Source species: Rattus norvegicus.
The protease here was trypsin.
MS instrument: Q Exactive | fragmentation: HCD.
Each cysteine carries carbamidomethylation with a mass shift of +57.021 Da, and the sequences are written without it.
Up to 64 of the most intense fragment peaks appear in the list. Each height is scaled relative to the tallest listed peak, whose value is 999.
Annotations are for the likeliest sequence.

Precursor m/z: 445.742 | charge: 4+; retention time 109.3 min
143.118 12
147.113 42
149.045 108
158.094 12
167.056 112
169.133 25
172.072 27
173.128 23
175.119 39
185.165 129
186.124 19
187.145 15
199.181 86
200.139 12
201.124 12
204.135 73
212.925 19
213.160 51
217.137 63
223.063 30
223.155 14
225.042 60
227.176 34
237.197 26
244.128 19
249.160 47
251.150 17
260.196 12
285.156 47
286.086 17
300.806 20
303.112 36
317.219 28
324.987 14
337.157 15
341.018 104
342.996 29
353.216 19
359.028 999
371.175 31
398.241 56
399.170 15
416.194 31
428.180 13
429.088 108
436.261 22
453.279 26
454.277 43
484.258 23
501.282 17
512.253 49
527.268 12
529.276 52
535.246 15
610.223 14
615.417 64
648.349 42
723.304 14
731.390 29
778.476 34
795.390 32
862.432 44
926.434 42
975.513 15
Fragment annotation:
y1 +K	147.113
y2 +G	204.135
y3 +L	317.219
y4 +H	454.277
y6 +GH	648.349
y7 +M[Oxidation]	795.390
y8 +M	926.434
b2 +LL	227.176
b4 +GN	398.241
b5 +M	529.276
y2-H2O	186.124
y7-CH4SO	731.390
y8-CH4SO	862.432
y9-CH4SO	975.513
b5-NH3	512.253
a2	199.181
a5	501.282
Likeliest peptide: LLGNMIVIMM[Oxidation]GHHLGK
Confidence: leaning, 80%
Also possible: LLGNMIVIM[Oxidation]MGHHLGK - doubtful, 15%
Same sequence; the site is what is uncertain.
Neutral mass: 1778.939 Da